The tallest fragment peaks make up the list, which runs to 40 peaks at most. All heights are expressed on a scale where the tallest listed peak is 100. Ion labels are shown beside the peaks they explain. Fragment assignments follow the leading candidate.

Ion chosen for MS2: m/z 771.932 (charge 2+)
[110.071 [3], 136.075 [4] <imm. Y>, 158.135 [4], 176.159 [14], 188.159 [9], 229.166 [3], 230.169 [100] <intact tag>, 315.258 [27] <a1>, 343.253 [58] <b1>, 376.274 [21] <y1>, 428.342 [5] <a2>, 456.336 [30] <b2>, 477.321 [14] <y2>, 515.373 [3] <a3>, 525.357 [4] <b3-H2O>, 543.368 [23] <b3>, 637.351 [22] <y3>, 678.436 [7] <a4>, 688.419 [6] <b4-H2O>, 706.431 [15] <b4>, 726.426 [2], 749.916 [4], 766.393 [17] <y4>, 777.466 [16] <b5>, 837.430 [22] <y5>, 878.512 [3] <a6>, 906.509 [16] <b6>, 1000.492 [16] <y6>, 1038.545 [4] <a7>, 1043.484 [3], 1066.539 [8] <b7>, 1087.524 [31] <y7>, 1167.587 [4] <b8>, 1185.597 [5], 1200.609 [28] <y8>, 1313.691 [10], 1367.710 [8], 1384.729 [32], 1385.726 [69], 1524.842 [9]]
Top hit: (tmt)-LLSYAEC(cam)TK(tmt) (confident)
Molecular formula: C63[13C]8H117N13[15N]2O20S
Monoisotopic mass: 1541.8529 Da
Matched intensity: 74%
Bonds covered: 8 of 8
Protein: Peptidase S1 domain-containing protein (NEMVEDRAFT_v1g93430, A7RU68)
Organism: Nematostella vectensis
Stretches of unproven order: none

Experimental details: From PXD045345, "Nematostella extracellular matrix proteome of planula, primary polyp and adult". Organism: Nematostella vectensis. Recorded for this sample: material: decellularized mesoglea (extracellular matrix). The digesting enzyme was trypsin. The peptides were measured on Q Exactive.